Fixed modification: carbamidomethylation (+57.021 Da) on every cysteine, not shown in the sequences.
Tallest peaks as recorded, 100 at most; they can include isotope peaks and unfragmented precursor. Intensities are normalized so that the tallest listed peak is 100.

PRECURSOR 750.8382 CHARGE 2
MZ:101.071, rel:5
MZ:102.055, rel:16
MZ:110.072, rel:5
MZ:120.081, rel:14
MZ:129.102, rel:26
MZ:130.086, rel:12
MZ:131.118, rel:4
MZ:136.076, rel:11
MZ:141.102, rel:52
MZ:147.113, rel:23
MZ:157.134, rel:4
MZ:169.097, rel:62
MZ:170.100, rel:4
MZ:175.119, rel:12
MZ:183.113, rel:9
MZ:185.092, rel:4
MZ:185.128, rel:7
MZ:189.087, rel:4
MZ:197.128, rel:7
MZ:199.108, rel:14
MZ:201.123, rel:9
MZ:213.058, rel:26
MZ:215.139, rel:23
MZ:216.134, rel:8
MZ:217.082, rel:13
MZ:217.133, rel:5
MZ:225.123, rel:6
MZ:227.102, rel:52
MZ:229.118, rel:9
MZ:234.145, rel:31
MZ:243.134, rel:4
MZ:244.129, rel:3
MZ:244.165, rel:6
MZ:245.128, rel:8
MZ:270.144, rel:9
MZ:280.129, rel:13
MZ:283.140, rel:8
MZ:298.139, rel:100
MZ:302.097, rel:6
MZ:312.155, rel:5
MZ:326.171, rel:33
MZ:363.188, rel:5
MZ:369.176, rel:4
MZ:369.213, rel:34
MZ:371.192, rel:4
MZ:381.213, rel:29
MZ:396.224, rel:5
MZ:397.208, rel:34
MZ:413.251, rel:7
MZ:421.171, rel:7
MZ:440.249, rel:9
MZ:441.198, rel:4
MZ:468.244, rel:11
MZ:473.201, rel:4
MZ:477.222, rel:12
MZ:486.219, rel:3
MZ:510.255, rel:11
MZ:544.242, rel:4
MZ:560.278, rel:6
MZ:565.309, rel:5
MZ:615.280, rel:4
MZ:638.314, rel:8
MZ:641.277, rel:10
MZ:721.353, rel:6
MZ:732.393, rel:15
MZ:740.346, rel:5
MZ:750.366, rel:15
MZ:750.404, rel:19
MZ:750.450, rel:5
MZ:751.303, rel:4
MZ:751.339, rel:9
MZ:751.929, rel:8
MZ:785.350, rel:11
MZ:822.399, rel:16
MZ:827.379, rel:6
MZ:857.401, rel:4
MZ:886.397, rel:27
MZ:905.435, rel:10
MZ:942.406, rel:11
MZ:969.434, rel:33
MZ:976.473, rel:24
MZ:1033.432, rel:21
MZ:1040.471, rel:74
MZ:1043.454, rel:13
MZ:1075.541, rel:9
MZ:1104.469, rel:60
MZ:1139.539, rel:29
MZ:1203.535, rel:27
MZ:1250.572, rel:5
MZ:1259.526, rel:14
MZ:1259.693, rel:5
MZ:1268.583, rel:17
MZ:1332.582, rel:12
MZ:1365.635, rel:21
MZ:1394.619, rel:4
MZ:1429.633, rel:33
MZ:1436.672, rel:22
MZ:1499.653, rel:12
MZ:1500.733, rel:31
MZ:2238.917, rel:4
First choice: APEVAM(ox)TM(ox)QEFSK - 0.99
Theoretical neutral mass: 1499.6636 Da | Matched intensity: 67% | Bonds covered: 12 of 12
Marked peaks:
mz,ion
298.14,b3
1040.47,y9-CH4SO
169.10,b2
1104.47,y9
141.10,a2
227.10,internal PE
397.21,b4
369.21,a4
969.43,y8-CH4SO
326.17,internal PEV
1429.63,y12
234.15,y2
1139.54,y10-CH4SO
381.21,y3
1203.54,y10
886.40,y7
129.10,y1-H2O
147.11,y1
1365.64,y12-CH4SO
1033.43,y8
1268.58,y11-CH4SO
822.40,y7-CH4SO
102.06,immonium E
199.11,internal PE-CO
120.08,immonium F
280.13,b3-H2O
130.09,y1-NH3
1332.58,y11
468.24,b5
510.26,y4
785.35,y6
229.12,internal EV
201.12,internal EV-CO
270.14,a3
440.25,a5
638.31,y5
216.13,y2-H2O
721.35,y6-CH4SO
101.07,immonium Q
544.24,internal PEVAM(ox)
615.28,b6
170.10,b2 isotope

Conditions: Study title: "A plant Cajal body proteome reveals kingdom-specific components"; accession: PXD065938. The sample was prepared from Nicotiana benthamiana. Recorded for this sample: material: leaf; extract: streptavidin-enriched biotinylated proteins; treatment: biotin labelling; method: Q Exactive HF, top7; pooled peak list. Cleaved with trypsin. Multiply charged fragments may be listed at their singly charged m/z, since the data were charge-deconvoluted.